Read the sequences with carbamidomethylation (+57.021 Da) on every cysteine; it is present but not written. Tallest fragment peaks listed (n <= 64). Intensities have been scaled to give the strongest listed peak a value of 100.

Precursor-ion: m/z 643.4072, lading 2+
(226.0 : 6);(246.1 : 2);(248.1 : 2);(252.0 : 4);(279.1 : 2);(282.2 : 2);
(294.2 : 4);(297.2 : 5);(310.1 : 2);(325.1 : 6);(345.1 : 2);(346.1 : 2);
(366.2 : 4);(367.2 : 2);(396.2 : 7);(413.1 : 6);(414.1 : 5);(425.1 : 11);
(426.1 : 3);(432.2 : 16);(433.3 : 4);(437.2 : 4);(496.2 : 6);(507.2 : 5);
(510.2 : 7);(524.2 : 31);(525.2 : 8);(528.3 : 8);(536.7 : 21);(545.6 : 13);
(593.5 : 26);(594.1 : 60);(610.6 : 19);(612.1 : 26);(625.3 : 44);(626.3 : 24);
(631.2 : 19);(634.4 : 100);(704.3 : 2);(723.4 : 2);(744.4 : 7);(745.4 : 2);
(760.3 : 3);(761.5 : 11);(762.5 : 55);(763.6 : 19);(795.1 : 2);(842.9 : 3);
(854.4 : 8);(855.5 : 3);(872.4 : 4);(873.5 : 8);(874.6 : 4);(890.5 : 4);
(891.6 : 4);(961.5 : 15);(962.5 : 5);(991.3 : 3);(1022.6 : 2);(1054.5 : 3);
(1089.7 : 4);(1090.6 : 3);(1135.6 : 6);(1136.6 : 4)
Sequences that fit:
* VPQAQPTK[Label:2H(4)]PALK[Label:2H(4)]: confident, 99%
Error: -0.5 ppm
Share of listed intensity explained: 59%
Cleavages seen: 8 of 11
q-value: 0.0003
Protein match: Double-stranded RNA-binding protein Staufen homolog 1 (STAU1, O95793)
Protein positions: 356-367
Species: Homo sapiens
Observed mass: 1284.800 Da
Annotation:
- 432.2: y4
- 762.5: y7
- 890.5: y8
- 961.5: y9
- 1089.7: y10
- 545.6: y10 2+
- 594.1: y11 2+
- 325.1: b3
- 396.2: b4
- 524.2: b5
- 854.4: b8
- 1022.6: b10
- 1135.6: b11
- 246.1: y2-H2O
- 744.4: y7-H2O
- 872.4: y8-H2O
- 873.5: y8-NH3
- 507.2: b5-NH3
- 704.3: b7-H2O
- 297.2: a3
- 496.2: a5
- 634.4: precursor-H2O 2+
- 433.3: y4 13C
- 525.2: b5 13C
- 763.6: y7 13C
- 855.5: b8 13C
- 874.6: y8-NH3 13C
- 962.5: y9 13C
- 1090.6: y10 13C
- 1136.6: b11 13C

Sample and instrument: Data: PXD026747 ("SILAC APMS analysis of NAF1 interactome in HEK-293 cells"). Origin (species): Homo sapiens. Digestion was done with trypsin. Instrument used: LTQ Orbitrap Elite. The fragment scans are low resolution (about ±0.5 m/z).